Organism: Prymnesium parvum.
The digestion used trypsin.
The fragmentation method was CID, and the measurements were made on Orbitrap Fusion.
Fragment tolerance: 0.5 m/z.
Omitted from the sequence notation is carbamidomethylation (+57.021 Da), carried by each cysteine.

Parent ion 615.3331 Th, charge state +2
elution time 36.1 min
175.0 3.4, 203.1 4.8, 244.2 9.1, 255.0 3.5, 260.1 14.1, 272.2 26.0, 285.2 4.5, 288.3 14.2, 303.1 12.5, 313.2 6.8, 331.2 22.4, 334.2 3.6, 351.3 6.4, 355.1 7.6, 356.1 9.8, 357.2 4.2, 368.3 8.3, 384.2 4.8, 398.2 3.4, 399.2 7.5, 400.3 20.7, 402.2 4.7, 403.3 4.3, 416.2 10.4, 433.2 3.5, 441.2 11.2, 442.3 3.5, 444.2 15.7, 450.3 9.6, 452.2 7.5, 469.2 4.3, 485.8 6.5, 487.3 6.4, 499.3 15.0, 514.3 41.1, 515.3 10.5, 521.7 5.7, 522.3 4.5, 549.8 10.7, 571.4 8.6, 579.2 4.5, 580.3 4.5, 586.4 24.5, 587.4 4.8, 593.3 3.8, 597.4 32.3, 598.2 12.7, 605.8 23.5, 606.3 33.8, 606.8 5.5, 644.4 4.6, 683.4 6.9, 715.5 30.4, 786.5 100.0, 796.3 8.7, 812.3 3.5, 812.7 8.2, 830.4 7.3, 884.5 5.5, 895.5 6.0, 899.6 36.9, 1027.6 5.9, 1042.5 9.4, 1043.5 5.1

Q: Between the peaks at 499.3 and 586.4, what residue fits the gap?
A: Observed 87.1, residue mass 87.0, matched to serine (S).

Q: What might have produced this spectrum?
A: {"MAGAIAESVKPR": "99%"}

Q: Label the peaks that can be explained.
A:
b_2+	203.1
b_3+	260.1
y_2+	272.2
a_4+	303.1
b_4-H2O+	313.2
b_4+	331.2
y_3+	400.3
a_5+	416.2
b_5+	444.2
y_8++	450.3
a_6+	487.3
y_4+	499.3
y_10++	514.3
y_11++	549.8
y_5+	586.4
y_5+ 13C	587.4
p-H2O++	606.3
b_7+	644.4
y_6+	715.5
y_7+	786.5
b_9+	830.4
y_8+	899.6

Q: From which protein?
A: Chalcone isomerase domain-containing protein (AB1Y20_022350, A0AB34JJA0), residues 104 to 115.

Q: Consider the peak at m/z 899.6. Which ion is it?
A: The ion y_8+ gives the peak at m/z 899.6; it corresponds to the last 8 residues (IAESVKPR), charge 1+.

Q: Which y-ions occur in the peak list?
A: y2, y3, y4, y5, y6, y7, y8, y10 and y11.